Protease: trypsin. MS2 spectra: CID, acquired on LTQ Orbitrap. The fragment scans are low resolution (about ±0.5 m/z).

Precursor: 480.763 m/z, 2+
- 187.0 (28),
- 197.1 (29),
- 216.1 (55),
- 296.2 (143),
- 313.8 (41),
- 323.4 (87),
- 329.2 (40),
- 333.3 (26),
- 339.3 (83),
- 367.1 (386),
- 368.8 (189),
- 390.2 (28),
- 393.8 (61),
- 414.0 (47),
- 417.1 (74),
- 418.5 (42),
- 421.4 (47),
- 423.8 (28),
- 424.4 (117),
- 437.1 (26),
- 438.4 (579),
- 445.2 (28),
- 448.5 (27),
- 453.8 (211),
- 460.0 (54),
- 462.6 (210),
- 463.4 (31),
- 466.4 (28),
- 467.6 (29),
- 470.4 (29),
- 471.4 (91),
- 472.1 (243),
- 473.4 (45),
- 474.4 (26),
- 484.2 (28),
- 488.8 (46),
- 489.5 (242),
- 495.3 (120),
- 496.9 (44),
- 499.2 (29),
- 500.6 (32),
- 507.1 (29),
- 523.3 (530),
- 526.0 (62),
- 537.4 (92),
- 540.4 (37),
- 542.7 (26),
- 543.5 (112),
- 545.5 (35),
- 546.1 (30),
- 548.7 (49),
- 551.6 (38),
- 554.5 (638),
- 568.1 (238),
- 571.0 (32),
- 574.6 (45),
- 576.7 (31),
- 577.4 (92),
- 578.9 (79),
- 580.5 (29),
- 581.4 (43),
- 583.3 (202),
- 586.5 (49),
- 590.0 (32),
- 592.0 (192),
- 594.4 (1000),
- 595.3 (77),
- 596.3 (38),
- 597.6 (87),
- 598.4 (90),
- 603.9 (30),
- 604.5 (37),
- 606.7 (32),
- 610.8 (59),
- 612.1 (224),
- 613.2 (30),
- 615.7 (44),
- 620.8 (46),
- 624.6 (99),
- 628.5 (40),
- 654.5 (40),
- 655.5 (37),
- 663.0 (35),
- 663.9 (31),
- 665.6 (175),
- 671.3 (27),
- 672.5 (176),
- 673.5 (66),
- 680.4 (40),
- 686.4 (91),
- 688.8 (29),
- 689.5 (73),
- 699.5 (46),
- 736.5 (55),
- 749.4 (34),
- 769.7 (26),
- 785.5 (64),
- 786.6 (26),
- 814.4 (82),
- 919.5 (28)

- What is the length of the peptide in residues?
  The peptide is 9 residues long.

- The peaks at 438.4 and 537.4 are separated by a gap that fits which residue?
  A gap of 99.0 fits valine (V), residue mass 99.1.

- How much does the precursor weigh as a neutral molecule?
  959.511 Da = 2 × (m/z − 1.00728).

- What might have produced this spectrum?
  (pyro)-QIAAGVYQK
Probability: 99%
Next best: -

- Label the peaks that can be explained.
  197.1 is a2; 296.2 is b3; 339.3 is a4; 367.1 is b4; 368.8 is y7^2+; 424.4 is b5; 438.4 is y3; 472.1 is p-18^2+; 523.3 is b6; 537.4 is y4; 577.4 is y5-17; 594.4 is y5; 595.3 is y5 iso1; 665.6 is y6; 686.4 is b7; 736.5 is y7; 814.4 is b8

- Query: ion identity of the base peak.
  The annotation at m/z 594.4 is y5, which stands for the last 5 residues (GVYQK), charge 1+.